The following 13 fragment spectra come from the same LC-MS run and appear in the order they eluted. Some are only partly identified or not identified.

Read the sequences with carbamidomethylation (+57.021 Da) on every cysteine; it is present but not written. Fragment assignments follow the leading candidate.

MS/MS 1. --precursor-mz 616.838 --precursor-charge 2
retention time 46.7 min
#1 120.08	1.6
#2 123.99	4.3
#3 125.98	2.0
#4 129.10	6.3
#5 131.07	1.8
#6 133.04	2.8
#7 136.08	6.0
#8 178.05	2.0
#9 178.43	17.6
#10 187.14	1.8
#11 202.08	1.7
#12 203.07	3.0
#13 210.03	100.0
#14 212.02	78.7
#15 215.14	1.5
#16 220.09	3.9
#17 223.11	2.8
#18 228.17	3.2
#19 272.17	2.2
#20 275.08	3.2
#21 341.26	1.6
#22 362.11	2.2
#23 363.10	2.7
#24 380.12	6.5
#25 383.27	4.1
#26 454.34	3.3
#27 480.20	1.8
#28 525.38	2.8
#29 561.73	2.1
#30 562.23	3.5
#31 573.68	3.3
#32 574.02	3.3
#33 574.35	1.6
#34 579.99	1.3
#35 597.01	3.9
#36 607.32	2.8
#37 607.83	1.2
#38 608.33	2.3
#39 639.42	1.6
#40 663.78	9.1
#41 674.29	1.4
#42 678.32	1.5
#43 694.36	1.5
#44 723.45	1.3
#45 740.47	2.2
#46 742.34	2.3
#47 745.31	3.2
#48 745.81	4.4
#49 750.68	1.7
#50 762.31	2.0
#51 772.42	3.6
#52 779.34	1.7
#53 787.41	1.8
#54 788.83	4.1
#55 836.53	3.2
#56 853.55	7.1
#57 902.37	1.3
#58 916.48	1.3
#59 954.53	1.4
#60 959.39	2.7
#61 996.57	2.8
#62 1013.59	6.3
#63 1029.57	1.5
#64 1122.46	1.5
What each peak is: {"Imm-C(cam)": 133.04, "y2-H2O": 202.08, "y2-NH3": 203.07, "y2": 220.09, "b2": 228.17, "b3": 341.26, "y3-H2O": 362.11, "y3-NH3": 363.10, "y3": 380.12, "b4": 454.34, "b5": 525.38, "precursor-H2O 2+": 607.83, "precursor-NH3 2+": 608.33, "b6": 639.42, "b7-NH3": 723.45, "b7": 740.47, "y7-NH3": 762.31, "y7": 779.34, "b8-NH3": 836.53, "b8": 853.55, "b9-NH3": 996.57, "b9": 1013.59}
Hits:
1) VKLIANTLCNS, probability 99%

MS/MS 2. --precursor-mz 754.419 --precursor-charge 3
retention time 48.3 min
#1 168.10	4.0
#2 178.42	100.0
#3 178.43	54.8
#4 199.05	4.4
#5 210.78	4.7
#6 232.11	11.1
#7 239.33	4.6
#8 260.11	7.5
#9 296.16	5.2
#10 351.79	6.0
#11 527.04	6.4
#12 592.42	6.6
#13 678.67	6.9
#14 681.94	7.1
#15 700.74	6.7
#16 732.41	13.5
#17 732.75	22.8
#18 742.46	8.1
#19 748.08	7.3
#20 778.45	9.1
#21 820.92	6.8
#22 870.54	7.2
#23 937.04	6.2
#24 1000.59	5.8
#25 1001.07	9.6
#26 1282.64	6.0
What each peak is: {"a2": 232.11, "b2": 260.11, "precursor-CH4SO 3+": 732.41, "precursor-CH4SO 3+ M+1": 732.75, "y7": 742.46, "precursor-NH3 3+": 748.08, "y14 2+": 778.45, "y8": 870.54}
Hits:
1) CVQSTKPSLM(ox)IQKAAIQALR isolated at M+2, probability 60%

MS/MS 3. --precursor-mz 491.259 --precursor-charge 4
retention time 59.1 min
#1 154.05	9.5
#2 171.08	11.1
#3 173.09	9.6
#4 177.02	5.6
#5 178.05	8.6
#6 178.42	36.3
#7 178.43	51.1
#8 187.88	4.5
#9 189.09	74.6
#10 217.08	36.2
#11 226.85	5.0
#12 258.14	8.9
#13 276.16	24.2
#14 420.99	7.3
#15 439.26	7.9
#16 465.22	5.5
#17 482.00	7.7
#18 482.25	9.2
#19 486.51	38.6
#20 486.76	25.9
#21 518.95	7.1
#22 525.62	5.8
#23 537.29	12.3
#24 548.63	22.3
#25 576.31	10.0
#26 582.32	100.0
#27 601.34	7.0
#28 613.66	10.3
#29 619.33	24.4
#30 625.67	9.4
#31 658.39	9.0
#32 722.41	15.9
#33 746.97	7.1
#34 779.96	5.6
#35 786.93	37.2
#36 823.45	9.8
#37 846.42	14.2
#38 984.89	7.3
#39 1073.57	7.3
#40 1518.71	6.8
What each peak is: {"internal TA": 173.09, "a2": 189.09, "b2": 217.08, "y2-H2O": 258.14, "y2": 276.16, "precursor-H2O 4+": 486.51, "precursor-H2O 4+ M+1": 486.76, "y9 2+": 537.29, "y14 3+": 548.63, "y15 3+": 582.32, "y10 2+": 601.34, "y12 2+": 722.41, "y13 2+": 786.93, "y7": 846.42}
Hits:
1) SETAEELKKVAQELEEK isolated at M+1, probability 99%

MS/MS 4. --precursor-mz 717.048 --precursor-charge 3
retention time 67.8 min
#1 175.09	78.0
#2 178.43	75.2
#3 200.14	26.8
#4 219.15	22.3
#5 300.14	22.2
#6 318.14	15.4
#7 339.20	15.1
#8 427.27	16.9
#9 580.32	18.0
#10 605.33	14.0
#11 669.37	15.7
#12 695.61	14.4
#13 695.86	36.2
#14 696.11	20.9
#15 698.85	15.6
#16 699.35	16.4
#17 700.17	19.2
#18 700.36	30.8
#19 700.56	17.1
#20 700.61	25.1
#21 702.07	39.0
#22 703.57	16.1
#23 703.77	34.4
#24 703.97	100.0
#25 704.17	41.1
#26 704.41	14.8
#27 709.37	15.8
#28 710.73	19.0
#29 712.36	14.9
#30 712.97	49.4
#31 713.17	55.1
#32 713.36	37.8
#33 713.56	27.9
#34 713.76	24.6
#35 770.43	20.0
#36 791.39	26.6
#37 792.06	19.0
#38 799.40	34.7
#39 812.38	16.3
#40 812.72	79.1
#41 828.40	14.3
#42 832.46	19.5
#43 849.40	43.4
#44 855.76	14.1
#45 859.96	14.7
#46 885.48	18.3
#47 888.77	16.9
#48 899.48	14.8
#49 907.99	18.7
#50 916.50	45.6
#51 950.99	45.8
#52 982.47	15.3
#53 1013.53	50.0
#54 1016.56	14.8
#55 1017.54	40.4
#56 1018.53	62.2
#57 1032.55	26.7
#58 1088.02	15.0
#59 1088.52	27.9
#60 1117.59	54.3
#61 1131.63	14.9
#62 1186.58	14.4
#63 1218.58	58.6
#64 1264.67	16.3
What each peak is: {"y2-H2O": 300.14, "y2": 318.14, "internal PQL": 339.20, "b5": 605.33, "b6": 704.41, "b7": 832.46, "b15 2+": 859.96, "y7": 885.48, "b16-NH3 2+": 907.99, "b16 2+": 916.50, "b17 2+": 1017.54, "b9": 1018.53, "y8": 1032.55, "b10": 1117.59, "y9": 1131.63, "b11": 1264.67}
Hits:
1) ALKYEVQGEVFTKPQLW(ox)P, probability 90%

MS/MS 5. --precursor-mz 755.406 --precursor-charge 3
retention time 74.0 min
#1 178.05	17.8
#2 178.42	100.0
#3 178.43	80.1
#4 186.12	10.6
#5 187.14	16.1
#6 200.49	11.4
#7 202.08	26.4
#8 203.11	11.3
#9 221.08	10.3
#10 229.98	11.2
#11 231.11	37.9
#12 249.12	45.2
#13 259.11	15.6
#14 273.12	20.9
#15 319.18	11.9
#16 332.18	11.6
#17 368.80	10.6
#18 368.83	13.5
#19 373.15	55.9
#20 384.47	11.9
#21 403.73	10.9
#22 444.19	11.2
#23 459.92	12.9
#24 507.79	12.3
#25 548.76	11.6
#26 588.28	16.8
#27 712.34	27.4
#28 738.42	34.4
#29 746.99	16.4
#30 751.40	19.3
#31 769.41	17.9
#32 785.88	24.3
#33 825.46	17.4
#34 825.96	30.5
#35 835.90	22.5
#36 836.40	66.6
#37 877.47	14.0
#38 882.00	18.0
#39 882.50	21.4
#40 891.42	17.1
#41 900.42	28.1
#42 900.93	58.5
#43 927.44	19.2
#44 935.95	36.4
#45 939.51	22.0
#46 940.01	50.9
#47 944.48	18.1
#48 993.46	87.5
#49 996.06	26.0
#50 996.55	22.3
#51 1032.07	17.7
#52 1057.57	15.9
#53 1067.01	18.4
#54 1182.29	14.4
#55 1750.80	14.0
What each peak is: no assignments
Hits: unknown

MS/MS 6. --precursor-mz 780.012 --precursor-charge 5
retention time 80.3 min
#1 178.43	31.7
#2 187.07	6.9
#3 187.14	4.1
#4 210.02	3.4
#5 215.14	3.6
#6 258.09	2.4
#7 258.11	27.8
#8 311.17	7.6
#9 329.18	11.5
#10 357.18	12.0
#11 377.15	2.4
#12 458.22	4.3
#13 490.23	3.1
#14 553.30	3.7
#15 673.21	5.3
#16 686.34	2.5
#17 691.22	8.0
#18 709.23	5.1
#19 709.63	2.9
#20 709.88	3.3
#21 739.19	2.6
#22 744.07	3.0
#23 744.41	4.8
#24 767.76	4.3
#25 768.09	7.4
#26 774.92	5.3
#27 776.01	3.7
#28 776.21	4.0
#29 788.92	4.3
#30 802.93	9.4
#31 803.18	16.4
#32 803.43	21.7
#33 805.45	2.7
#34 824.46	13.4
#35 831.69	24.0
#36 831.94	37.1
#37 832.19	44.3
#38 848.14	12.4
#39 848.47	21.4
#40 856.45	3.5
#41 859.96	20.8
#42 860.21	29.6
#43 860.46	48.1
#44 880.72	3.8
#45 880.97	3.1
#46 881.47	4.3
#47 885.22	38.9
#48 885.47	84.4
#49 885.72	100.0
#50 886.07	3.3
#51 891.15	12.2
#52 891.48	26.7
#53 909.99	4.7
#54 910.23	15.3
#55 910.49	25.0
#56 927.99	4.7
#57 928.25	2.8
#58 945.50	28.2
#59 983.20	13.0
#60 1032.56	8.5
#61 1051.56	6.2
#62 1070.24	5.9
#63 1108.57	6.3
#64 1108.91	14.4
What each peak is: {"b2": 187.07, "b3": 258.11, "a4": 329.18, "b4": 357.18, "b5": 458.22, "y9 2+": 553.30, "b7": 686.34, "y19 3+": 744.07, "y19 3+ M+1": 744.41, "y20 3+": 767.76, "y20 3+ M+1": 768.09, "precursor-H2O 5+": 776.01, "precursor-NH3 5+": 776.21, "y21 3+": 805.45, "y22 3+": 824.46, "y23 3+": 848.14, "y23 3+ M+1": 848.47, "y15-NH3 2+": 856.45, "y24 3+": 891.15, "y24 3+ M+1": 891.48, "y25 3+": 945.50, "y26 3+": 983.20, "y29 3+": 1070.24, "y30 3+": 1108.57, "y30 3+ M+1": 1108.91}
Hits:
1) ADAVTLDGGFIYEAGLAPYKLRPVAAEVYGTERQPR isolated at M+2, probability 90%

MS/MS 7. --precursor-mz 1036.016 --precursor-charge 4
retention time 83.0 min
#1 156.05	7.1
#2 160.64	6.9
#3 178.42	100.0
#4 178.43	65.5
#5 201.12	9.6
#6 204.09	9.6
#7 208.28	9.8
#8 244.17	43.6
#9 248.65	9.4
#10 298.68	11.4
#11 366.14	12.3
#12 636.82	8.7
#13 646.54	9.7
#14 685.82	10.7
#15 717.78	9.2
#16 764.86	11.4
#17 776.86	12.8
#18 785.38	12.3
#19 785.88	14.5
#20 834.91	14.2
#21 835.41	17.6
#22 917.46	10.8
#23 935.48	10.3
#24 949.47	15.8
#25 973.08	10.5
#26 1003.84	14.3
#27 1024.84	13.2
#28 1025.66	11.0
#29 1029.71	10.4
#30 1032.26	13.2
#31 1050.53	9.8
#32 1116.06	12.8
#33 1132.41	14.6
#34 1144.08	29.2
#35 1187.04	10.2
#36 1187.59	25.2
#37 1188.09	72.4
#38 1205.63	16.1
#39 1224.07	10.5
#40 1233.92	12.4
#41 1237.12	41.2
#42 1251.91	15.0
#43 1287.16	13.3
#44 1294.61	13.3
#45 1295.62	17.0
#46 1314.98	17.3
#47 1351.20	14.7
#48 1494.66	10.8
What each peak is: {"b2": 201.12, "y2": 244.17, "b14-NH3 2+": 776.86, "b14 2+": 785.38, "b14 2+ M+1": 785.88, "b15 2+": 834.91, "b15 2+ M+1": 835.41, "y20 2+": 1144.08, "y21 2+": 1187.59, "y22 2+": 1237.12, "b12": 1294.61, "b12 M+1": 1295.62}
Hits:
1) SLGFCDTTNKGLFQVVSGGM(ox)VLQLQQGDQVW(ox)VEKDPK, probability 30%

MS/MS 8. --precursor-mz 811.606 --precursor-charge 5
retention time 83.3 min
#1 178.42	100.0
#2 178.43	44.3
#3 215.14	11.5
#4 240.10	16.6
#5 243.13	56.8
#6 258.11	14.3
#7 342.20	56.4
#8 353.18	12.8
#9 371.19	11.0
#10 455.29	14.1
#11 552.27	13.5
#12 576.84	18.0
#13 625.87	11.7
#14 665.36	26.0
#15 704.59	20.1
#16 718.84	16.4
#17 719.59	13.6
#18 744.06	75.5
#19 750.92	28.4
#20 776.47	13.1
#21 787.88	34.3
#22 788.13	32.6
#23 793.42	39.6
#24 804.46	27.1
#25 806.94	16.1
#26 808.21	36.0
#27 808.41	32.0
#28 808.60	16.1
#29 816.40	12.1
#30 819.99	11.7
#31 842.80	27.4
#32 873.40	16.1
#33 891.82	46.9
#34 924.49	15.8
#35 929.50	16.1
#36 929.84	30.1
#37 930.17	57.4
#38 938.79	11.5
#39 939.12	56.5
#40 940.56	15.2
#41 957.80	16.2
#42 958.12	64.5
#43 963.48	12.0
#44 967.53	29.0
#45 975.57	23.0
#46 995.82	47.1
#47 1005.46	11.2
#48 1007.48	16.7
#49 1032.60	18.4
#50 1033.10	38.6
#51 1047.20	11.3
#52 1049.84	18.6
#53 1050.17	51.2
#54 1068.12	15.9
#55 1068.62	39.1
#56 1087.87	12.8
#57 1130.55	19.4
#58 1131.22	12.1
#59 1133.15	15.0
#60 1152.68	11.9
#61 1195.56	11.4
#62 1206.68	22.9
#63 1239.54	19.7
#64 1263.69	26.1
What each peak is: {"y5": 552.27, "b10 2+": 576.84, "y6": 665.36, "y7": 793.42, "b26 3+": 1049.84, "b26 3+ M+1": 1050.17, "b10": 1152.68}
Hits:
1) GLTLHLKFLEPFDIDDHQQVHCPYDQLQIYANGK isolated at M+1, probability 60%

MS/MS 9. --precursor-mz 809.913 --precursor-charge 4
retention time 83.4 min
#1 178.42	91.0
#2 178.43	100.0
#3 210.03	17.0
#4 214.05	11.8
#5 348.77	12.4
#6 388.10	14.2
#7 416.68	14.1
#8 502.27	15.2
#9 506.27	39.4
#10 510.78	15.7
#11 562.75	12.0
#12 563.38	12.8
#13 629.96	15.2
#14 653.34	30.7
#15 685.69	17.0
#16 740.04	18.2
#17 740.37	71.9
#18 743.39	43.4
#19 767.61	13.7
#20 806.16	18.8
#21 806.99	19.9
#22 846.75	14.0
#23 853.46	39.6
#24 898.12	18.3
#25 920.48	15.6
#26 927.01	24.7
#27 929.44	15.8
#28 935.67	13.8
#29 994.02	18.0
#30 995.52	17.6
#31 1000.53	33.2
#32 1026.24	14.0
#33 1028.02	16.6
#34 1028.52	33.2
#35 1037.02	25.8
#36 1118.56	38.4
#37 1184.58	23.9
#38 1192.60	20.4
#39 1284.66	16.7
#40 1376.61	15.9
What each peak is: {"b5-CH4SO": 502.27, "y4": 506.27, "y5": 653.34, "y6": 740.37, "y7": 853.46, "y8": 1000.53, "b20-H2O 2+": 1028.02, "b20-NH3 2+": 1028.52, "b20 2+": 1037.02, "b21 2+": 1118.56}
Hits:
1) TM(ox)FIGGSQLSQKHVSSPLASYFLSFPYAR isolated at M+1, probability 55%

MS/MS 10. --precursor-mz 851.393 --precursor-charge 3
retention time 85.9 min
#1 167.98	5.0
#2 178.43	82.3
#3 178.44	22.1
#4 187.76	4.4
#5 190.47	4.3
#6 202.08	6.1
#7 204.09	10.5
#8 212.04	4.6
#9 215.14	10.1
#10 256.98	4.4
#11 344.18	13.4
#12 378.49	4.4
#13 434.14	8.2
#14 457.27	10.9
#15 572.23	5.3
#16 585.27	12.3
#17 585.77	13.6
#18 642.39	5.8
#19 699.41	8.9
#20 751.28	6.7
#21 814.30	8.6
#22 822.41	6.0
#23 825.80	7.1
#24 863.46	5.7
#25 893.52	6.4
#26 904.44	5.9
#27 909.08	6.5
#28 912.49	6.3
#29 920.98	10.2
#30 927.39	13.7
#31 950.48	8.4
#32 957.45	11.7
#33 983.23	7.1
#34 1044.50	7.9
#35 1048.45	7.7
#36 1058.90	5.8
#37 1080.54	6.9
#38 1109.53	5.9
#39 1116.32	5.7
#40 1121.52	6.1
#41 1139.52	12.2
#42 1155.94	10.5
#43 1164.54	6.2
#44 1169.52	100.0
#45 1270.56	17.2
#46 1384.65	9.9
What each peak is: {"b2": 215.14, "b3": 344.18, "b4": 457.27, "y10 2+": 585.27, "y10 2+ M+1": 585.77, "y8": 957.45, "y19 2+": 1048.45, "b11-H2O": 1121.52, "b11": 1139.52, "y10": 1169.52, "b12": 1270.56}
Hits:
1) TLEIPGNSDPN(deam)MIPDGDFNSYVR, probability 55%
2) TLEIPGN(deam)SDPNMIPDGDFNSYVR, probability 30%

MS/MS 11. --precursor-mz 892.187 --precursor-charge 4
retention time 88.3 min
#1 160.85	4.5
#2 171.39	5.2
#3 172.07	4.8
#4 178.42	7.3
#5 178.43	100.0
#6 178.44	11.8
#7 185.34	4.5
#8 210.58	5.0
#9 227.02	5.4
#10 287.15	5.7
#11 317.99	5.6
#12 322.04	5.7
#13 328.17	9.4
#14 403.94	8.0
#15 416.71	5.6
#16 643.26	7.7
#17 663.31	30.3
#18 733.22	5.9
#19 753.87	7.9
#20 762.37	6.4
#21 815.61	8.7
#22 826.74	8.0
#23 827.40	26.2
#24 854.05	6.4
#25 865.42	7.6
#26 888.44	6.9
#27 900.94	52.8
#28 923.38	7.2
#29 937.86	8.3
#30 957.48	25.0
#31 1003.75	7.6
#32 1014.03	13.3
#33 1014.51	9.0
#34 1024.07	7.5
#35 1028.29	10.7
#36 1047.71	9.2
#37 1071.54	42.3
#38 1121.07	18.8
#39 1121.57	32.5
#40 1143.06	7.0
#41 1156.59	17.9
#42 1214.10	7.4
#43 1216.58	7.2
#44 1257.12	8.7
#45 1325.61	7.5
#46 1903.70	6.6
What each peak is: {"b1": 172.07, "b2": 328.17, "b12 2+": 663.31, "y13 2+": 753.87, "y14 2+": 827.40, "b7": 865.42, "y15 2+": 900.94, "y16 2+": 957.48, "y17 2+": 1014.03, "y18 2+": 1071.54, "y19 2+": 1121.07, "y19 2+ M+1": 1121.57, "y20 2+": 1156.59, "y22 2+": 1257.12, "b12": 1325.61}
Hits:
1) (carb)-QRPPDLDTSSNAVDLLFFTDESGDSRGWKLR, probability 35%

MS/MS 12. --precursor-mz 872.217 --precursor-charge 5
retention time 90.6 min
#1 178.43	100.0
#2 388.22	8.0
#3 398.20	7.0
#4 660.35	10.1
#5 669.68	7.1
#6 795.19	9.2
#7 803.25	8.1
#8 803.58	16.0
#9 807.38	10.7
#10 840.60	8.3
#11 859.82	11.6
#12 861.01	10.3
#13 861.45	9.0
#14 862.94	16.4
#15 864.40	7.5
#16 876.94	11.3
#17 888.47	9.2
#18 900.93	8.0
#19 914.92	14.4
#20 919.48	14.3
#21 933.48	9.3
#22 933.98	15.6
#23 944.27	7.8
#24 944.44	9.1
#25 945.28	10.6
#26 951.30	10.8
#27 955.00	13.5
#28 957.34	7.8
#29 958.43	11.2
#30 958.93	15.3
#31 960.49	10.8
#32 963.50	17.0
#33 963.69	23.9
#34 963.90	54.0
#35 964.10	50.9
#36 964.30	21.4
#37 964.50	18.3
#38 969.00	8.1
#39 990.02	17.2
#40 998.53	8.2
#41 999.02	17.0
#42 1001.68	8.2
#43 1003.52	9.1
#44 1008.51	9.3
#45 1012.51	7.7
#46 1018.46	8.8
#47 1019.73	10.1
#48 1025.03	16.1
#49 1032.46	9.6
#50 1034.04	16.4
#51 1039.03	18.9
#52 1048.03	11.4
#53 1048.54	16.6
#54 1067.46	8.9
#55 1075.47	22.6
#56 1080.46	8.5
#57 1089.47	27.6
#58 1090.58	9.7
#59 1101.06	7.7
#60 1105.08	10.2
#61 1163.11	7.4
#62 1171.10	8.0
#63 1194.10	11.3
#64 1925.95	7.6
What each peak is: {"b6": 660.35, "y13 2+": 807.38, "b16 2+": 862.94, "y14 2+": 864.40, "y15 2+": 914.92, "b17 2+": 919.48, "b18 2+": 955.00, "y16 2+": 958.43, "y16 2+ M+1": 958.93, "b19-NH3 2+": 990.02, "b19 2+": 998.53, "b20-H2O 2+": 1025.03, "b20 2+": 1034.04, "y18-H2O 2+": 1080.46, "y18 2+": 1089.47, "b21 2+": 1090.58}
Hits:
1) VQGVEFSHRLNTDIAGLASAIDM(ox)STNYNS(fo)DSLHFSNVFR, probability 10%
2) VQGVEFSHRLNTDIAGLASAIDM(ox)STNYNSDS(fo)LHFSNVFR, probability 10%
3) VQGVEFSHRLNTDIAGLASAIDM(ox)STNYNSDSLHFS(fo)NVFR, probability 10%

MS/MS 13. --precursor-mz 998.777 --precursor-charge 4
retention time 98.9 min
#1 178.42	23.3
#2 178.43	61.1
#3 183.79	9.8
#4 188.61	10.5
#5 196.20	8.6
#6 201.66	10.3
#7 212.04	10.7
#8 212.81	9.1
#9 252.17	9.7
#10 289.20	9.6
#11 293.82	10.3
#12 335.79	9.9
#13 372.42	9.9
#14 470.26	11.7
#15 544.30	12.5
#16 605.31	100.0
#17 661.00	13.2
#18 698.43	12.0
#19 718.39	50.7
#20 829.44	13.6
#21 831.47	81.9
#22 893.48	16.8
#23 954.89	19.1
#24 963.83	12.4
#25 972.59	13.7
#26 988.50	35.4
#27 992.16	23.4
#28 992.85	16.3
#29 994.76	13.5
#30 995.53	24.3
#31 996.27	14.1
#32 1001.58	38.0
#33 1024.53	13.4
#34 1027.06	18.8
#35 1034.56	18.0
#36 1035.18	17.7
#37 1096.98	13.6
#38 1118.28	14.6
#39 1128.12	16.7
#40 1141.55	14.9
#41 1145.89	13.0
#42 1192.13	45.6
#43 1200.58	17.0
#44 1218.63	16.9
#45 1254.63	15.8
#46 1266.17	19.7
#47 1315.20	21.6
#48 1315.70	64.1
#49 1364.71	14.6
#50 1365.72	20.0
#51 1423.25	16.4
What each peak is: {"internal PSVSV": 470.26, "y5": 605.31, "y6": 718.39, "y7": 831.47, "y9": 1001.58, "b20 2+": 1034.56, "b23 2+": 1192.13, "b25 2+": 1315.20, "b25 2+ M+1": 1315.70, "b26 2+": 1365.72}
Hits:
1) AGVKLEVANM(diox)QAELVAKPSVSVEFVTNM(ox)GIIIPDFAR, probability 35%

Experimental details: Source species: Homo sapiens. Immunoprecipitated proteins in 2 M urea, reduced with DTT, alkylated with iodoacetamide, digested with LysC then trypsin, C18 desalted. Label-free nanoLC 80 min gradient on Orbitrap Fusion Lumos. Experimental condition: material: synovial fluid, immunoprecipitated; clinical group: rheumatoid arthritis. Peptides were generated by digestion with trypsin. Acquired on Orbitrap Fusion Lumos with HCD.